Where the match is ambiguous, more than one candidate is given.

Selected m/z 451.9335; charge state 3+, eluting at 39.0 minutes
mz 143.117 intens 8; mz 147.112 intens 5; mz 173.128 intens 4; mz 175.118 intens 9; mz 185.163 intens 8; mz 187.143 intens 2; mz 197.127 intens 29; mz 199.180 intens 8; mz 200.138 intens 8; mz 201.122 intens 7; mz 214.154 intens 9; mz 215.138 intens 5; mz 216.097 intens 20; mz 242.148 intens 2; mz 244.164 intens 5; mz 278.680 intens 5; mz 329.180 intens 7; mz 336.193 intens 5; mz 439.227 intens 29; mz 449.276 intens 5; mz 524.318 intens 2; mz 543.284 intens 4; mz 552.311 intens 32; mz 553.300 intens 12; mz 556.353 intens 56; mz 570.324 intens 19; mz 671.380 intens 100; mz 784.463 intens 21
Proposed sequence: QITNLIDGVRPK [99%]
Mods: none; Chemical formula: C59H104N18O18; Error: +0.8 ppm; Intensity explained: 86%; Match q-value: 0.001
Assignments:
y1: 147.112
y2: 244.164
y5: 556.353
y5 2+: 278.680
y6: 671.380
y6 2+: 336.193
y7: 784.463
y8 2+: 449.276
b2: 242.148
b5: 570.324
b4-H2O: 439.227
b5-H2O: 552.311
b5-NH3: 553.300
a2: 214.154
IT-CO internal: 187.143
IT-H2O internal: 197.127
IT internal: 215.138
TN internal: 216.097
ITN internal: 329.180

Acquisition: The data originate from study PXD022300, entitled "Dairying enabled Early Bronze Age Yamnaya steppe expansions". Ancient dental calculus from individuals of the western Eurasian steppe, from the Eneolithic to the Late Bronze Age, was analysed by shotgun palaeoproteomics. The aim was to detect dietary milk proteins and their animal source, and to test whether dairying began at the start of the Early Bronze Age. Each run is one individual's calculus extract. The proteins had been digested by trypsin. Source instrument: Q Exactive HF.